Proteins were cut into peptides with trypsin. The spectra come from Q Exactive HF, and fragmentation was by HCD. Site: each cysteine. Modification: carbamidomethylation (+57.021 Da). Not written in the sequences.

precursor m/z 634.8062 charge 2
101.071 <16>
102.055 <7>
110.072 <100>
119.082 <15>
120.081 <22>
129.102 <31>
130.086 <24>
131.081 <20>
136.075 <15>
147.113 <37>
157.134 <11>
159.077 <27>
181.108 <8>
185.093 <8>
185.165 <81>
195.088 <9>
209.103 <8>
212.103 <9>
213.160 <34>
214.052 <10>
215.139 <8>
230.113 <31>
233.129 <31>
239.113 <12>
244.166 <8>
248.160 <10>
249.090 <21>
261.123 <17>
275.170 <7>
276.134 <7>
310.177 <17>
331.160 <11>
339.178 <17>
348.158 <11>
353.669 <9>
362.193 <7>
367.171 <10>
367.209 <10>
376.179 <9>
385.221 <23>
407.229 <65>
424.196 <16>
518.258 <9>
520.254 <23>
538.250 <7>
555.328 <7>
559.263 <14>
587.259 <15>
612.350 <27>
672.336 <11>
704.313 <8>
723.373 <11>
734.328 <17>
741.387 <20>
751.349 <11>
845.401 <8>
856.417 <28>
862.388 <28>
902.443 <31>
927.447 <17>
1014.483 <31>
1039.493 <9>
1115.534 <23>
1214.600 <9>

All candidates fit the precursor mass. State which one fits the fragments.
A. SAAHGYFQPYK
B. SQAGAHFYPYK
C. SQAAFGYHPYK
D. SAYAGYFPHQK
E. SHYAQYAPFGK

It's A: SAAHGYFQPYK. Matched b and y ion counts: 13 for A, 4 for B, 4 for C, 3 for D and 2 for E.

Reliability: near certain
Peak labels: 147.113 is y1 +K, 310.177 is y2 +Y, 407.229 is y3 +P, 902.443 is y7, 1039.493 is y8 +H, 520.254 is y8^2, 159.077 is b2 +SA, 230.113 is b3 +A, 367.171 is b4 +H, 424.196 is b5 +G, 587.259 is b6 +Y, 734.328 is b7 +F, 862.388 is b8 +Q, 129.102 is y1-H2O, 130.086 is y1-NH3, 518.258 is y4-NH3, 212.103 is b3-H2O, 131.081 is a2, 339.178 is a4, 559.263 is a6, 181.108 is internal AH-CO, 195.088 is internal HG, 209.103 is internal AH, 233.129 is internal PY-CO, 261.123 is internal PY, 276.134 is internal FQ, 101.071 is imm(Q), 110.072 is imm(H), 120.081 is imm(F), 136.075 is imm(Y)